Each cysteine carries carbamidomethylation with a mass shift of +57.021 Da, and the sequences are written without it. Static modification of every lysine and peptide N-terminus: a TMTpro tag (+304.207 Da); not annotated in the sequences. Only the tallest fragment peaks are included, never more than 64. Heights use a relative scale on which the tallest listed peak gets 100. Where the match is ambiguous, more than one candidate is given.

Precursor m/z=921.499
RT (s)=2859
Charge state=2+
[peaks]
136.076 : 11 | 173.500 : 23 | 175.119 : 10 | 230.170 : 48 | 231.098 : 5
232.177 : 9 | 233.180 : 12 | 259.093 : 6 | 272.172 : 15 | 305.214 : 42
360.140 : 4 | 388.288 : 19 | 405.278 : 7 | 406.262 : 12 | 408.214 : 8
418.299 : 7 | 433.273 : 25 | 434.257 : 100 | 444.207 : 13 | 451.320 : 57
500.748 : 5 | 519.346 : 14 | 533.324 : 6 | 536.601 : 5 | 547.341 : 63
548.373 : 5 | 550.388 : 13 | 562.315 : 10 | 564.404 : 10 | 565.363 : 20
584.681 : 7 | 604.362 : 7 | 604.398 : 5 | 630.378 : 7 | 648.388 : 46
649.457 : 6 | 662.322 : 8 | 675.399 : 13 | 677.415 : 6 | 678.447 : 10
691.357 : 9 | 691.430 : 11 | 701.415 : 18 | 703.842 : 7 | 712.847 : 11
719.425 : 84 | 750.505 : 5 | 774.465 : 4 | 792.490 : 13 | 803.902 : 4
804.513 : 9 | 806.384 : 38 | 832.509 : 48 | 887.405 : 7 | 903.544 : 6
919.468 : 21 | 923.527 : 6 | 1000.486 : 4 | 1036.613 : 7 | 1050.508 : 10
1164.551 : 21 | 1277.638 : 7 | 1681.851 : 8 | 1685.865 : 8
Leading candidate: QEEDLMNINK (99%)
Calculated mass: 1840.9850 Da
Share of listed intensity explained: 28%
Source protein: Serpin family F member 2 (Serpinf2, A0A8I6AQI7)
Residues: 267-276
Taxon: Rattus norvegicus
Residues whose order the peaks leave open: none
Fragment annotation: 451.320 y1; 565.363 y2; 678.447 y3; 792.490 y4; 923.527 y5; 1036.613 y6; 433.273 b1; 562.315 b2; 691.357 b3; 806.384 b4; 919.468 b5; 1050.508 b6; 1164.551 b7; 1277.638 b8; 405.278 a1; 305.214 tag ion

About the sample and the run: The sample material stems from Rattus norvegicus. Sample details: material: whole brain. The proteins were cleaved with trypsin. Mass spectrometer Orbitrap Fusion, fragmentation HCD.